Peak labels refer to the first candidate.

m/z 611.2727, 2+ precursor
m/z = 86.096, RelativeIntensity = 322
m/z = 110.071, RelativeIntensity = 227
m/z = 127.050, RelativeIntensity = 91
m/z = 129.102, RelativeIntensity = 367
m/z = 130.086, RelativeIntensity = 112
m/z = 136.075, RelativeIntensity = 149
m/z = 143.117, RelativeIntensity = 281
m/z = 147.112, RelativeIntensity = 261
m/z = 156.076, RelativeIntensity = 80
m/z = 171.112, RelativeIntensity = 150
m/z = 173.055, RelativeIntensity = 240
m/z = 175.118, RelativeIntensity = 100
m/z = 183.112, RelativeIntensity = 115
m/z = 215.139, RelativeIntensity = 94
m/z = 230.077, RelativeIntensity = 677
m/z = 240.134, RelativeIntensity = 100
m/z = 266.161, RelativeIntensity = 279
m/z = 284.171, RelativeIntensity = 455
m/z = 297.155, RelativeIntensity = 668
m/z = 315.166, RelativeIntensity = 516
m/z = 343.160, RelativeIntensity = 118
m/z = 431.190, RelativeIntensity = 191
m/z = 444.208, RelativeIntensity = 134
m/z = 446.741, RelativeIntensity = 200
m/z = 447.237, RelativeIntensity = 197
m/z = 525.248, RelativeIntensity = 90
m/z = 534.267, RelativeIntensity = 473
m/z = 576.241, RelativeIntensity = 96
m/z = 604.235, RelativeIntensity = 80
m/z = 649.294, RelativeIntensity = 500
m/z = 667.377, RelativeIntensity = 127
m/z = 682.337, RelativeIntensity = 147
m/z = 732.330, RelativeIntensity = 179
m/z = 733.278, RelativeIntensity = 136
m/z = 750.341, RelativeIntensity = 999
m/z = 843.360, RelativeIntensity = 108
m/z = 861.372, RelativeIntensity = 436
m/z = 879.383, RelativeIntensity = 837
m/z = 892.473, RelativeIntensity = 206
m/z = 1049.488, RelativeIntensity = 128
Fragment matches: 147.11 [y1 +K]; 284.17 [y2 +H]; 447.24 [y3 +Y]; 534.27 [y4 +S]; 649.29 [y5 +N[Deamidated]]; 750.34 [y6 +T]; 879.38 [y7 +E]; 1049.49 [y9 +GL]; 525.25 [y9++]; 173.06 [b2 +GD]; 230.08 [b3 +G]; 343.16 [b4 +L]; 129.10 [y1-H2O]; 130.09 [y1-NH3]; 266.16 [y2-H2O]; 732.33 [y6-H2O]; 861.37 [y7-H2O]; 431.19 [y7-H2O++]; 315.17 [a4]; 143.12 [GL-CO internal]; 171.11 [GL internal]; 86.10 [imm L/I]; 110.07 [imm H]; 136.08 [imm Y]
Best candidate: GDGLETN[Deamidated]SYHK (0.99)
Molecular formula: C51H76N14O21 | Calculated monoisotopic mass: 1220.5309 Da | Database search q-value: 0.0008

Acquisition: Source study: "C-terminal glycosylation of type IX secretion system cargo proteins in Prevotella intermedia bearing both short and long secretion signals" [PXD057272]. Sample species: Prevotella intermedia ATCC 25611 = DSM 20706. Sample conditions: strain: ATCC 25611; medium: brain-heart infusion and tryptic soy broth with hemin, vitamin K and cysteine; time: 24 h growth. The peptides come from proteins digested with trypsin. Spectra were acquired on Orbitrap Fusion Lumos.